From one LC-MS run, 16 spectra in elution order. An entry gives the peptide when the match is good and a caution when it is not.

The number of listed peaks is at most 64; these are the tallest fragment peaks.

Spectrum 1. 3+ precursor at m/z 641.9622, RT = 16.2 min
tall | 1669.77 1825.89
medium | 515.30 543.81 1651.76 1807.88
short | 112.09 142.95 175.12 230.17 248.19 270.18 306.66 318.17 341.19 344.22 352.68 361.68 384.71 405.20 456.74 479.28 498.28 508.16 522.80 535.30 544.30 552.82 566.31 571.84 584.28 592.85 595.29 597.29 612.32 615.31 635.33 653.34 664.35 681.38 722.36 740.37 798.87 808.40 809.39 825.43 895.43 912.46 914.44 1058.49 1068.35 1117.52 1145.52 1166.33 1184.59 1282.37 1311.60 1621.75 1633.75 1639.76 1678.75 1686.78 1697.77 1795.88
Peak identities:
175.12  y1 +R
515.30  y4 +PSR
479.28  b2 +[+304.2071]-SS
566.31  b3 +S
653.34  b4 +S
740.37  b5 +S
914.44  b7 +SS
1058.49  b9 +SG
1145.52  b10 +S
498.28  y4-NH3
681.38  y6-H3PO4
341.19  y6-H3PO4++
384.71  y7-H3PO4++
825.43  y8-H3PO4
912.46  y9-H3PO4
456.74  y9-H3PO4++
635.33  b4-H2O
722.36  b5-H2O
809.39  b6-H2O
1311.60  b12-H3PO4
1117.52  a10
112.09  R-NH3 immonium
Top candidate: [+304.2071]-SSSSSSSSGSPS[+79.9663]PSRR (confidence 0.99)
Elemental formula: C65[13C]7H124N23[15N]2O34P
Cleavages seen: 9 of 15
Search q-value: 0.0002
Precursor neutral mass: 1922.865 Da

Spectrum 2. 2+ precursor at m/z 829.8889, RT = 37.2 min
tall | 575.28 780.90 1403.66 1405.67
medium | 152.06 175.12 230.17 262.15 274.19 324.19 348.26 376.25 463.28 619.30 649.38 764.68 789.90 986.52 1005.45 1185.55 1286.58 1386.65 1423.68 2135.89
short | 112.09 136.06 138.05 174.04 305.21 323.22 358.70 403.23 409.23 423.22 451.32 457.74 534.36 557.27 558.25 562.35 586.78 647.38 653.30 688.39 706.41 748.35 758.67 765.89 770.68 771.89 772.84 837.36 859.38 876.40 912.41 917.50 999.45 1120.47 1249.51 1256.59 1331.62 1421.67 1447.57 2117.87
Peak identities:
175.12  y1 +R
262.15  y2 +S
575.28  y5 +PSE
376.25  b1 +[+304.2071]-A
463.28  b2 +S
562.35  b3 +V
649.38  b4 +S
706.41  b5 +G
917.50  b7 +PN
557.27  y5-H2O
558.25  y5-NH3
912.41  y9-H3PO4
999.45  y10-H3PO4
1185.55  y12-H3PO4
688.39  b5-H2O
986.52  b8-H3PO4
348.26  a1
534.36  a3
780.90  p-H3PO4++
112.09  R-NH3 immonium
305.21  intact tag
Top candidate: [+304.2071]-ASVSGPNS[+79.9663]PSESR (confidence 0.99)
Elemental formula: C58[13C]7H109N18[15N]2O28P
Cleavages seen: 9 of 12
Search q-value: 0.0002
Precursor neutral mass: 1657.763 Da

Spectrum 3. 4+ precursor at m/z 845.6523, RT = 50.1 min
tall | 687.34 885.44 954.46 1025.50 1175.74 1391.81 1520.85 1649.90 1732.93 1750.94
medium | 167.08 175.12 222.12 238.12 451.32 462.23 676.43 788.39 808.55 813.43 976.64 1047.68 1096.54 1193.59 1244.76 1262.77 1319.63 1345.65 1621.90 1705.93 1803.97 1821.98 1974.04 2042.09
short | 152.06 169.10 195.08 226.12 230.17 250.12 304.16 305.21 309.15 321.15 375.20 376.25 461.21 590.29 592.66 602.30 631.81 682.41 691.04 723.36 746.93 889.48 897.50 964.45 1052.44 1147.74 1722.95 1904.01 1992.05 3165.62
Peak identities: nothing assigned
Top candidate: no reliable match
Precursor neutral mass: 3378.580 Da

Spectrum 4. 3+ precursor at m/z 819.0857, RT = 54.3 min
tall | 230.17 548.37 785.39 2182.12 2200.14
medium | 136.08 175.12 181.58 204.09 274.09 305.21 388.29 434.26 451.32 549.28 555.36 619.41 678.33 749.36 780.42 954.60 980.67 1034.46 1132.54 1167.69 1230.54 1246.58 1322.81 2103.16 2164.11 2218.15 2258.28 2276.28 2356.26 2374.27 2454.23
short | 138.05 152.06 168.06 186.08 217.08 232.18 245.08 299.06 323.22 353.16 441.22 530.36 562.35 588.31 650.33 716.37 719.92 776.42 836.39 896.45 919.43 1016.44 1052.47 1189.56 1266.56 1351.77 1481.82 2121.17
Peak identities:
451.32  y1 +K[+304.2071]
548.37  y2 +P
980.67  y3 +K[+304.2071]
555.36  y4++ +E
719.92  y7++ +DVD
434.26  b1 +[+304.2071]-E
549.28  b2 +D
678.33  b3 +E
749.36  b4 +A
836.39  b5 +S
530.36  y2-H2O
919.43  b6-H3PO4
1034.46  b7-H3PO4
650.33  a3
305.21  intact tag
Top candidate: [+304.2071]-EDEAST[+79.9663]DVDEK[+304.2071]PK[+304.2071] (confidence 0.90); alternatively [+304.2071]-EDEAS[+79.9663]TDVDEK[+304.2071]PK[+304.2071] (confidence 0.10)
The peaks do not settle the modification site.
Elemental formula: C83[13C]21H171N18[15N]6O40P
Cleavages seen: 10 of 12
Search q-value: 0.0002
Precursor neutral mass: 2454.235 Da

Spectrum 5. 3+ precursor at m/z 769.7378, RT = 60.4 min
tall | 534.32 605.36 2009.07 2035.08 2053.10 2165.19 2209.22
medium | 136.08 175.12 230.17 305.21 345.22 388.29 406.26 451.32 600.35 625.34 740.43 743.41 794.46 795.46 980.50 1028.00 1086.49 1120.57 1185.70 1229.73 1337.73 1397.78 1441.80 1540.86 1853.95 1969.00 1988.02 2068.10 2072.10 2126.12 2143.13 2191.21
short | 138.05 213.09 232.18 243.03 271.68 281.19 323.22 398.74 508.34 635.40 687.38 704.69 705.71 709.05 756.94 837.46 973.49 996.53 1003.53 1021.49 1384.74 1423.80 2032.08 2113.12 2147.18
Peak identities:
175.12  y1 +R
345.22  y3 +GL
406.26  b1 +[+304.2071]-T
534.32  b2 +Q
605.36  b3 +A
980.50  b6 +YPD
1540.86  b8 +QK[+304.2071]
1229.73  y9-H3PO4
1441.80  y11-H3PO4
136.08  Y immonium
305.21  intact tag
Top candidate: [+304.2071]-TQAYPDQK[+304.2071]PGTS[+79.9663]GLR (confidence 0.80); alternatively [+304.2071]-TQAYPDQK[+304.2071]PGT[+79.9663]SGLR (confidence 0.15)
The peaks do not settle the modification site.
Precursor neutral mass: 2306.192 Da

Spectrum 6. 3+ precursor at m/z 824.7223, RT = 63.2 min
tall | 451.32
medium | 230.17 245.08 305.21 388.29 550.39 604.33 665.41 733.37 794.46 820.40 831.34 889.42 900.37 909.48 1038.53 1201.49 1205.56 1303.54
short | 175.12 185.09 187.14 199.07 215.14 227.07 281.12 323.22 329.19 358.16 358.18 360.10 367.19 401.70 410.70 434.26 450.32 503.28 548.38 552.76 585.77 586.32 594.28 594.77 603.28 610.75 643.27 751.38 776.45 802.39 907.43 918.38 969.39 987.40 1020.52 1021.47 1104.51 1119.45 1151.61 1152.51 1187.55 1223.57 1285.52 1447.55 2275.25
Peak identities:
451.32  y1 +K[+304.2071]
550.39  y2 +V
665.41  y3 +D
794.46  y4 +E
909.48  y5 +D
1038.53  y6 +E
1151.61  y7 +I
434.26  b1 +[+304.2071]-E
831.34  b4 +S[+79.9663]TE
918.38  b5 +S
1119.45  b7 +SN
776.45  y4-H2O
1020.52  y6-H2O
503.28  b2-H3PO4
604.33  b3-H3PO4
733.37  b4-H3PO4
820.40  b5-H3PO4
900.37  b5-H2O
907.43  b6-H3PO4
987.40  b6-H2O
1021.47  b7-H3PO4
1223.57  b9-H3PO4
1303.54  b9-H2O
187.14  int(TI-CO)
215.14  int(TI)
227.07  int(ED-H2O)
245.08  int(ED)
358.16  int(IED)
360.10  int(DED)
305.21  intact tag
Top candidate: [+304.2071]-ES[+79.9663]TESSNTTIEDEDVK[+304.2071] (confidence 0.85); alternatively [+304.2071]-EST[+79.9663]ESSNTTIEDEDVK[+304.2071] (confidence 0.15)
The peaks do not settle the modification site.
Elemental formula: C86[13C]14H165N20[15N]4O45P
Cleavages seen: 11 of 15
Precursor neutral mass: 2471.145 Da

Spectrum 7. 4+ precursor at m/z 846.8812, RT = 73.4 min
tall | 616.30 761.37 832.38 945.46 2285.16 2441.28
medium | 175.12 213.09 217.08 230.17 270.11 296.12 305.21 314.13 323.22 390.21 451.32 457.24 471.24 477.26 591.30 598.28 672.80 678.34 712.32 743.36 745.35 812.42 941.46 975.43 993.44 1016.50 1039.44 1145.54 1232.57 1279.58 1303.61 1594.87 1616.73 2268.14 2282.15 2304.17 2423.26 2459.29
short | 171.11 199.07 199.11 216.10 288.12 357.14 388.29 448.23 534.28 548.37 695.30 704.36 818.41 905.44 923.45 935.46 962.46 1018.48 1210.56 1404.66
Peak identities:
175.12  y1 +R
390.21  y3 +SQ
616.30  y5 +PE
745.35  y6 +E
832.38  y7 +S
945.46  y8 +L
1016.50  y9 +A
1145.54  y10 +E
1232.57  y11 +S
1303.61  y12 +A
1404.66  y13 +T
1616.73  y15 +PD
477.26  b2 +[+304.2071]-GD
534.28  b3 +G
591.30  b4 +G
678.34  b5 +S
761.37  b6-H3PO4
1039.44  b8-H2O
171.11  int(PT-CO)
199.07  int(DT-H2O)
199.11  int(PT)
213.09  int(PD)
216.10  int(SQ)
217.08  int(DT)
270.11  int(PGD)
288.12  int(DTA)
296.12  int(PDT-H2O)
314.13  int(PDT)
357.14  int(PGDS)
598.28  int(PGDSLQ)
305.21  intact tag
Top candidate: [+304.2071]-GDGGST[+79.9663]PTPGDSLQNPDTASEALSEPESQR (confidence 0.95)
Elemental formula: C128[13C]7H216N37[15N]2O60P
Cleavages seen: 16 of 29
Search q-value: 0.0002
Precursor neutral mass: 3383.496 Da

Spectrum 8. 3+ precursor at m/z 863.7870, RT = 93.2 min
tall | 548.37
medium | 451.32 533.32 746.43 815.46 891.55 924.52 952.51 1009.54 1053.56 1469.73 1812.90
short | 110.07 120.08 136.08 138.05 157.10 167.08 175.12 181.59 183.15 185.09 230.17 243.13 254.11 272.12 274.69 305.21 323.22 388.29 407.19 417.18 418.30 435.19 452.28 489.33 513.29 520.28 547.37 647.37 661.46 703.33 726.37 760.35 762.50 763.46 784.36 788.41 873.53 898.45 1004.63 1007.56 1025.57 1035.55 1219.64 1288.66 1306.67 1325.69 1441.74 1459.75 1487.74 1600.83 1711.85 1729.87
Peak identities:
451.32  y1 +K[+304.2071]
548.37  y2 +P
274.69  y2++
661.46  y3 +L
762.50  y4 +T
891.55  y5 +E
1004.63  y6 +I
418.30  b1 +[+304.2071]-L
533.32  b2 +D
647.37  b3 +N
746.43  b4 +V
873.53  y5-H2O
815.46  b5-H3PO4
952.51  b6-H3PO4
1053.56  b7-H3PO4
1487.74  b11-H3PO4
784.36  b11-H2O++
1600.83  b12-H3PO4
1729.87  b13-H3PO4
157.10  int(PS-CO)
167.08  int(PS-H2O)
185.09  int(PS)
243.13  int(IE)
254.11  int(PSS-H2O)
272.12  int(PSS)
435.19  int(PSSY)
110.07  H immonium
136.08  Y immonium
305.21  intact tag
Top candidate: [+304.2071]-LDNVS[+79.9663]HTPSSYIETLPK[+304.2071] (confidence 0.65); alternatively [+304.2071]-LDNVSHT[+79.9663]PSSYIETLPK[+304.2071] (confidence 0.30)
The peaks do not settle the modification site.
Precursor neutral mass: 2588.339 Da

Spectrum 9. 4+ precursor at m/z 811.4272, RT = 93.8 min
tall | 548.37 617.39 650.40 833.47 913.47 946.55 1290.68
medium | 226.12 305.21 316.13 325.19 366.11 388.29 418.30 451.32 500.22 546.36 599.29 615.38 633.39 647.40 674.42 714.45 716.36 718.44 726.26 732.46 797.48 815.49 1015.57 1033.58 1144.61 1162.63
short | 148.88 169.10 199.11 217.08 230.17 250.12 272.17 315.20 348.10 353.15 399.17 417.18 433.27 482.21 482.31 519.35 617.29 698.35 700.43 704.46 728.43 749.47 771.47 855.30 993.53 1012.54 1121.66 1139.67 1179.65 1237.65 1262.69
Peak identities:
451.32  y1 +K[+304.2071]
548.37  y2 +P
913.47  y5 +PTS[+79.9663]
1012.54  y6 +V
1237.65  y8 +PQ
418.30  b1 +[+304.2071]-L
519.35  b2 +T
647.40  b3 +Q
718.44  b4 +A
833.47  b5 +D
946.55  b6 +I
1033.58  b7 +S
1162.63  b8 +E
1290.68  b9 +Q
617.39  y3-H3PO4
815.49  y5-H3PO4
1139.67  y8-H3PO4
700.43  b4-H2O
1015.57  b7-H2O
1144.61  b8-H2O
1262.69  a9
169.10  int(PA)
199.11  int(PT)
217.08  int(SE)
226.12  int(QP)
316.13  int(PAM[+15.9949])
325.19  int(VPQ)
348.10  int(PTS[+79.9663]-H2O)
366.11  int(PTS[+79.9663])
417.18  int(PAM[+15.9949]T)
617.29  int(PAM[+15.9949]TTV)
305.21  intact tag
Top candidate: [+304.2071]-LTQADISEQPAM[+15.9949]TTVVPQVPTS[+79.9663]PK[+304.2071] (confidence 0.99)
Elemental formula: C126[13C]14H235N30[15N]4O48PS
Cleavages seen: 14 of 23
Precursor neutral mass: 3241.680 Da

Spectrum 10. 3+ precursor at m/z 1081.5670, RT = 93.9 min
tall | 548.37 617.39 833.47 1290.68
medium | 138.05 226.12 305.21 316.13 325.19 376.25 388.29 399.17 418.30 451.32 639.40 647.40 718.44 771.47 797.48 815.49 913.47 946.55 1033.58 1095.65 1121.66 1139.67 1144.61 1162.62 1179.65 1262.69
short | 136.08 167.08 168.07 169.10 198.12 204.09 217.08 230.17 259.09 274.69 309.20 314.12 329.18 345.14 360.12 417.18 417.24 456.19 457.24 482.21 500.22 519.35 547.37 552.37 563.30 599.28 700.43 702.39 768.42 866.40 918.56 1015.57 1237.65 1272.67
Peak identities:
451.32  y1 +K[+304.2071]
548.37  y2 +P
274.69  y2++
913.47  y5 +PTS[+79.9663]
457.24  y5++
1237.65  y8 +PQV
418.30  b1 +[+304.2071]-L
519.35  b2 +T
647.40  b3 +Q
718.44  b4 +A
833.47  b5 +D
946.55  b6 +I
1033.58  b7 +S
1162.62  b8 +E
1290.68  b9 +Q
617.39  y3-H3PO4
309.20  y3-H3PO4++
815.49  y5-H3PO4
1139.67  y8-H3PO4
700.43  b4-H2O
1015.57  b7-H2O
1144.61  b8-H2O
1272.67  b9-H2O
918.56  a6
1262.69  a9
169.10  int(PA)
198.12  int(QP-CO)
217.08  int(SE)
226.12  int(QP)
316.13  int(PAM[+15.9949])
325.19  int(VPQ)
345.14  int(SEQ)
417.18  int(PAM[+15.9949]T)
305.21  intact tag
Top candidate: [+304.2071]-LTQADISEQPAM[+15.9949]TTVVPQVPTS[+79.9663]PK[+304.2071] (confidence 0.99)
Elemental formula: C126[13C]14H235N30[15N]4O48PS
Cleavages seen: 13 of 23
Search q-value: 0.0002
Precursor neutral mass: 3241.679 Da

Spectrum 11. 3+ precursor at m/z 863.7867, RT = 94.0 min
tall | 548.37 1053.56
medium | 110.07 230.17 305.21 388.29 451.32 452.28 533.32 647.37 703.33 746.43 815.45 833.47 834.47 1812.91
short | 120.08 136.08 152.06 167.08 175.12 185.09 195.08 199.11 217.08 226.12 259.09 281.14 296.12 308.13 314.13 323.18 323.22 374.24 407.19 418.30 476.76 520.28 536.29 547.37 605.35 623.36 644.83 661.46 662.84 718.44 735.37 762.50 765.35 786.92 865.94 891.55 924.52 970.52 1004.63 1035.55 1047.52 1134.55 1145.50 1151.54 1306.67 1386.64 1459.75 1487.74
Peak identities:
451.32  y1 +K[+304.2071]
548.37  y2 +P
661.46  y3 +L
762.50  y4 +T
891.55  y5 +E
1004.63  y6 +I
418.30  b1 +[+304.2071]-L
533.32  b2 +D
647.37  b3 +N
746.43  b4 +V
833.47  b5 +S
970.52  b6 +H
1151.54  b7 +T[+79.9663]
815.45  b5-H2O
476.76  b6-H2O++
1053.56  b7-H3PO4
662.84  b10-H3PO4++
1487.74  b11-H3PO4
718.44  a4
167.08  int(PS-H2O)
185.09  int(PS)
110.07  H immonium
136.08  Y immonium
305.21  intact tag
Top candidate: [+304.2071]-LDNVSHT[+79.9663]PSSYIETLPK[+304.2071] (confidence 0.80); alternatively [+304.2071]-LDNVSHTPSS[+79.9663]YIETLPK[+304.2071] (confidence 0.10); alternatively [+304.2071]-LDNVSHTPS[+79.9663]SYIETLPK[+304.2071] (confidence 0.05)
The peaks do not settle the modification site.
Precursor neutral mass: 2588.338 Da

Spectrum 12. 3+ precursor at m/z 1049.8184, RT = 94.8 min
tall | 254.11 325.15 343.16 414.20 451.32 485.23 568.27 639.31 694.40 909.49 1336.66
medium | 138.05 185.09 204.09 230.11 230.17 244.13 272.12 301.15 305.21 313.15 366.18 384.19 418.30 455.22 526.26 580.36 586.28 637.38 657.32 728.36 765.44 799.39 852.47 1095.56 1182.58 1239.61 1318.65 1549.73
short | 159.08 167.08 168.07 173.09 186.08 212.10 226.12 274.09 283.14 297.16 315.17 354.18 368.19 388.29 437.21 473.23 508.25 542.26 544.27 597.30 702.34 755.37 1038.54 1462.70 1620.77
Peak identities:
451.32  y1 +K[+304.2071]
580.36  y2 +E
637.38  y3 +G
694.40  y4 +G
765.44  y5 +A
852.47  y6 +S
909.49  y7 +G
1038.54  y8 +E
1095.56  y9 +G
1182.58  y10 +S
1239.61  y11 +G
1336.66  y12 +P
185.09  b2 +[+42.0106]-AA
272.12  b3 +S
343.16  b4 +A
414.20  b5 +A
485.23  b6 +A
586.28  b7 +T
657.32  b8 +A
728.36  b9 +A
799.39  b10 +A
1318.65  y12-H2O
1462.70  y14-H3PO4
1549.73  y15-H3PO4
1620.77  y16-H3PO4
167.08  b2-H2O
254.11  b3-H2O
325.15  b4-H2O
568.27  b7-H2O
639.31  b8-H2O
244.13  a3
315.17  a4
159.08  int(AS)
173.09  int(AT)
212.10  int(ASA-H2O)
230.11  int(ASA)
301.15  int(ASAA)
305.21  intact tag
Top candidate: [+42.0106]-AASAAATAAASAATAASAASGS[+79.9663]PGSGEGSAGGEK[+304.2071] (confidence 0.55); alternatively [+42.0106]-AASAAATAAAS[+79.9663]AATAASAASGSPGSGEGSAGGEK[+304.2071] (confidence 0.25); alternatively [+42.0106]-AASAAATAAASAATAASAAS[+79.9663]GSPGSGEGSAGGEK[+304.2071] (confidence 0.05); alternatively [+42.0106]-AASAAATAAASAAT[+79.9663]AASAASGSPGSGEGSAGGEK[+304.2071] (confidence 0.05)
The peaks do not settle the modification site.
Precursor neutral mass: 3146.433 Da

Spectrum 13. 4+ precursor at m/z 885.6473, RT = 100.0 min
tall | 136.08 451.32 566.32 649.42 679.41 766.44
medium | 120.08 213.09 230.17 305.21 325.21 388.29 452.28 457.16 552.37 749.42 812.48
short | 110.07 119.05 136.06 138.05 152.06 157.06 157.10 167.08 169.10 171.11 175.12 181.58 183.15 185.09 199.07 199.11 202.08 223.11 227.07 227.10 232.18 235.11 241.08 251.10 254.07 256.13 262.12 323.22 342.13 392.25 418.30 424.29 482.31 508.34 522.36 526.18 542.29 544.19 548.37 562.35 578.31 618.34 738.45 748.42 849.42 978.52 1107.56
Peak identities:
451.32  y1 +K[+304.2071]
552.37  y2 +T
649.42  y3 +P
325.21  y3++
812.48  y4 +Y
452.28  b1 +[+304.2071]-F
566.32  b2 +N
679.41  b3 +I
766.44  b4 +S
978.52  b6 +PD
1107.56  b7 +E
749.42  b4-NH3
424.29  a1
738.45  a4
157.10  int(SP-CO)
167.08  int(SP-H2O)
171.11  int(PT-CO)
185.09  int(SP)
199.11  int(PT)
202.08  int(SN)
213.09  int(PD)
223.11  int(SY-CO)
251.10  int(SY)
262.12  int(FN)
342.13  int(PDE)
457.16  int(PDED)
544.19  int(PDEDS)
120.08  F immonium
136.08  Y immonium
305.21  intact tag
Top candidate: [+304.2071]-FNISPDEDSSSYSSNSDFNYS[+79.9663]YPTK[+304.2071] (confidence 0.20); alternatively [+304.2071]-FNISPDEDS[+79.9663]SSYSSNSDFNYSYPTK[+304.2071] (confidence 0.15); alternatively [+304.2071]-FNISPDEDSSSYSSNSDFNY[+79.9663]SYPTK[+304.2071] (confidence 0.10); alternatively [+304.2071]-FNISPDEDSSS[+79.9663]YSSNSDFNYSYPTK[+304.2071] (confidence 0.10)
The peaks do not settle the modification site.
Precursor neutral mass: 3538.560 Da

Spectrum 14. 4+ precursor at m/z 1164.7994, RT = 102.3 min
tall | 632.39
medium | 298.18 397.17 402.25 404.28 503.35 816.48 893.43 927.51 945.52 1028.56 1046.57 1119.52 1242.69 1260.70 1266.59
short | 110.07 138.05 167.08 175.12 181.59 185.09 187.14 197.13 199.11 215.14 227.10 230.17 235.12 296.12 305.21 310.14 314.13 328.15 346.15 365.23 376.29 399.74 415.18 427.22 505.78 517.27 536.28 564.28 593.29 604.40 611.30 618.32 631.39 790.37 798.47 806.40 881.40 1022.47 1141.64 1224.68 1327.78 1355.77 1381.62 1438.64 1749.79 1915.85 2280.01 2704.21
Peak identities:
175.12  y1 +R
402.25  y3 +VQ
517.27  y4 +D
618.32  y5 +T
806.40  y7 +ST
893.43  y8 +S
1022.47  y9 +E
1119.52  y10 +P
1266.59  y11 +F
1381.62  y12 +D
404.28  b1 +[+304.2071]-V
503.35  b2 +V
632.39  b3 +E
816.48  b5 +PS
945.52  b6 +E
1046.57  b7 +T
1260.70  b9 +LT
1749.79  y16-CH4SO
798.47  b5-H2O
927.51  b6-H2O
1028.56  b7-H2O
1141.64  b8-H2O
1242.69  b9-H2O
1355.77  b10-H2O
376.29  a1
604.40  a3
167.08  int(PS-H2O)
185.09  int(PS)
187.14  int(TL-CO)
197.13  int(TL-H2O)
199.11  int(TP)
215.14  int(TL)
227.10  int(EP)
235.12  int(HP)
296.12  int(EPS-H2O)
310.14  int(ETP-H2O)
314.13  int(EPS)
328.15  int(ETP)
415.18  int(PSET)
427.22  int(PTEV)
564.28  int(PTEVH)
110.07  H immonium
305.21  intact tag
Top candidate: [+304.2071]-VVEPSETLTIVSETPTEVHPEPS[+79.9663]PSTM[+15.9949]DFPESSTTDVQR (confidence 0.40); alternatively [+304.2071]-VVEPSETLTIVSET[+79.9663]PTEVHPEPSPSTM[+15.9949]DFPESSTTDVQR (confidence 0.15); alternatively [+304.2071]-VVEPSETLTIVSETPTEVHPEPSPS[+79.9663]TM[+15.9949]DFPESSTTDVQR (confidence 0.10); alternatively [+304.2071]-VVEPSETLTIVS[+79.9663]ETPTEVHPEPSPSTM[+15.9949]DFPESSTTDVQR (confidence 0.10)
The peaks do not settle the modification site.
Precursor neutral mass: 4655.168 Da

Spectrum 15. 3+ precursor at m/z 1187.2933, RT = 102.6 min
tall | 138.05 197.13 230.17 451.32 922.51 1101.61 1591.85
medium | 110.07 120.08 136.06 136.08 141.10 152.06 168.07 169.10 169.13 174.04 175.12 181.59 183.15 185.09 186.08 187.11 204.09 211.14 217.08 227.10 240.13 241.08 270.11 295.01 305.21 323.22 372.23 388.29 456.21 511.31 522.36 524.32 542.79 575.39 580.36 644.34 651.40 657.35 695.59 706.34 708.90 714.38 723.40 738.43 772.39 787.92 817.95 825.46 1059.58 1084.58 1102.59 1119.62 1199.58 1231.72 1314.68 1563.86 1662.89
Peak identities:
451.32  y1 +K[+304.2071]
580.36  y2 +E
651.40  y3 +A
738.43  y4 +S
825.46  y5 +S
922.51  y6 +P
1231.72  y9 +PVI
1119.62  b8
372.23  b4-H2O++
1101.61  b8-H2O
1102.59  b8-NH3
1591.85  b12-H2O
1662.89  b13-H2O
240.13  int(PAA)
120.08  F immonium
305.21  intact tag
Top candidate: [+304.2071]-RRGSGSVDETLFALPAAS[+79.9663]EPVIPSSAEK[+304.2071] (confidence 0.40); alternatively [+304.2071]-RRGS[+79.9663]GSVDETLFALPAASEPVIPSSAEK[+304.2071] (confidence 0.25); alternatively [+304.2071]-RRGSGSVDET[+79.9663]LFALPAASEPVIPSSAEK[+304.2071] (confidence 0.15); alternatively [+304.2071]-RRGSGS[+79.9663]VDETLFALPAASEPVIPSSAEK[+304.2071] (confidence 0.05)
The peaks do not settle the modification site.
Precursor neutral mass: 3558.858 Da

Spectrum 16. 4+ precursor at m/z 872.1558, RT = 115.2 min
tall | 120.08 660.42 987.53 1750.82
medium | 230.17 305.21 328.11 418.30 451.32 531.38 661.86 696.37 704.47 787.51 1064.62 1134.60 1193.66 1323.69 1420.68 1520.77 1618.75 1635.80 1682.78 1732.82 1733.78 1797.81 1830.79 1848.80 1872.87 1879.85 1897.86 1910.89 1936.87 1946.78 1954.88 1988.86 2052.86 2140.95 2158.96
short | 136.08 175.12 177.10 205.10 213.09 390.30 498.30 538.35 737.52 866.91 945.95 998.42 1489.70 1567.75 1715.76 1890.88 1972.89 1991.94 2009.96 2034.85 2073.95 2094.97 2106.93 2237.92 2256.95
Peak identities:
175.12  y1 +R
704.47  y3 +PK[+304.2071]
418.30  b1 +[+304.2071]-I
531.38  b2 +I
660.42  b3 +E
987.53  b6 +PDD
1134.60  b7 +F
787.51  y4-H3PO4
1323.69  y8-H3PO4
1567.75  y10-H3PO4
1682.78  y11-H3PO4
1797.81  y12-H3PO4
1910.89  y13-H3PO4
2140.95  y15-H3PO4
390.30  a1
213.09  int(PD)
328.11  int(PDD)
120.08  F immonium
136.08  Y immonium
305.21  intact tag
Top candidate: [+304.2071]-IIEPDDFLDDLDDEDYEEDT[+79.9663]PK[+304.2071]R (confidence 0.99)
Elemental formula: C136[13C]14H228N29[15N]4O59P
Cleavages seen: 7 of 22
Precursor neutral mass: 3484.594 Da

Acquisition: Taxonomy: Mus musculus. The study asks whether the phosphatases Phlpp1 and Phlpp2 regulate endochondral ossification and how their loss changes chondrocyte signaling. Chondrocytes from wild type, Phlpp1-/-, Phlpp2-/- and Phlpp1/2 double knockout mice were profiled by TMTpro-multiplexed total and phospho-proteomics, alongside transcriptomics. Sample conditions: material: chondrocytes; extract: phosphopeptide enriched (Fe-NTA); fraction: 11. Protein digestion was performed with trypsin. Spectra from Orbitrap Fusion Lumos.